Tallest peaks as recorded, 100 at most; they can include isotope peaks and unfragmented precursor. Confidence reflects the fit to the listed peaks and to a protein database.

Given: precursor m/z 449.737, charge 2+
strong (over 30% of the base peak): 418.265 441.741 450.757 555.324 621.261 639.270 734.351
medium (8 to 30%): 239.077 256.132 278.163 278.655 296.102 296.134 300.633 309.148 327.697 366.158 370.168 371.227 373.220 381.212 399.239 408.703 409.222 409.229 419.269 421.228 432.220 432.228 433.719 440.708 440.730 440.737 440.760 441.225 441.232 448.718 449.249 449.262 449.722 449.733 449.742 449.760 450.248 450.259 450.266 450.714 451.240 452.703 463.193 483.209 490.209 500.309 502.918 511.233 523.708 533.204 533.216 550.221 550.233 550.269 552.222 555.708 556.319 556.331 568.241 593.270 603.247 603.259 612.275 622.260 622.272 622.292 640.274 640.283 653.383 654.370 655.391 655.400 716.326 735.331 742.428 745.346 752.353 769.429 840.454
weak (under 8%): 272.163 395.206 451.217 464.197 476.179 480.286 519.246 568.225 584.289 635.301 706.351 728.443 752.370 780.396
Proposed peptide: EDVHSALK
How sure: almost certain
Monoisotopic mass: 897.4556 Da | Intensity explained: 35% | Bond coverage: 6 of 7 | From protein: Phosphoribosylformylglycinamidine cyclo-ligase (NEF87_003997, A0ABY6HXX3) | Position in protein: 19-26 | Order not fixed by the main ion series: E1-D2
Explained peaks: 278.16 = y5++, 296.13 = HSA internal, 327.70 = y6++, 418.27 = y4+, 419.27 = y4+ M+1, 440.73 = p-H2O++, 441.23 = p-NH3++, 449.73 = p++, 463.19 = b4-H2O+, 464.20 = b4-H2O+ M+1, 550.22 = b5-H2O+, 555.32 = y5+, 556.33 = y5+ M+1, 568.24 = b5+, 621.26 = b6-H2O+, 622.26 = b6-H2O+ M+1, 639.27 = b6+, 640.27 = b6+ M+1, 734.35 = b7-H2O+, 752.35 = b7+

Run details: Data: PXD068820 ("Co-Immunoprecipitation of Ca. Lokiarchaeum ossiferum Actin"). The sample originates from Candidatus Lokiarchaeum ossiferum. Experimental condition: material: formaldehyde-crosslinked cell lysate; treatment: IgG beads (control); extract: immunoprecipitation, on-bead digest. The proteins were cleaved with trypsin. Measured on timsTOF HT.